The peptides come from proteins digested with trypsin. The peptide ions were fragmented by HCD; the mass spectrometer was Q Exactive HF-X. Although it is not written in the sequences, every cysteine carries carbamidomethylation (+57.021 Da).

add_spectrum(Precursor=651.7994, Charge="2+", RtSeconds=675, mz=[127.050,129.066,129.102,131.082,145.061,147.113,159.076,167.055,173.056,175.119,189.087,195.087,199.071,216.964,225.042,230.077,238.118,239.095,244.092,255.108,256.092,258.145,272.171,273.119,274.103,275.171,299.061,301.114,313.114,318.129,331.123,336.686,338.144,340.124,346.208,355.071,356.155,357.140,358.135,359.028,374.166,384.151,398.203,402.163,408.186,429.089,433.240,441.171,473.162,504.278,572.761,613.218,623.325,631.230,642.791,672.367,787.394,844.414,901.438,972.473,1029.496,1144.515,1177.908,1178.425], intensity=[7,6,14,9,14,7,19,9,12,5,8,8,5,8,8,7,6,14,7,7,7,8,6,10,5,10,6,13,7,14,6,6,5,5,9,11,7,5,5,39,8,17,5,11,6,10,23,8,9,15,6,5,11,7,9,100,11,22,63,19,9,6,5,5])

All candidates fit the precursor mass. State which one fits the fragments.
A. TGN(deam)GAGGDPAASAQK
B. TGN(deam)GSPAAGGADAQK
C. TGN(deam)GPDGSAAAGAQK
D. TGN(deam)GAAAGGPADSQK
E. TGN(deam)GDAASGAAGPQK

A - TGN(deam)GAGGDPAASAQK.

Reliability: firm, 98%
Marked peaks:
mz,ion
129.066,int(GA)
129.102,y1-18
131.082,a2
145.061,int(GN(deam)-28)
147.113,y1
159.076,b2
173.056,int(GN(deam))
230.077,int(GN(deam)G)
244.092,int(N(deam)GA)
256.092,b3-18
258.145,y2-17
274.103,b3
275.171,y2
301.114,int(GN(deam)GA)
313.114,b4-18
331.123,b4
336.686,y7(2+)
346.208,y3
374.166,a5
384.151,b5-18
398.203,int(PAASA)
402.163,b5
433.240,y4
441.171,b6-18
504.278,y5
572.761,y13(2+)
613.218,b8-18
631.230,b8
642.791,p-18(2+)
672.367,y7
787.394,y8
844.414,y9
901.438,y10
972.473,y11
1029.496,y12
1144.515,y13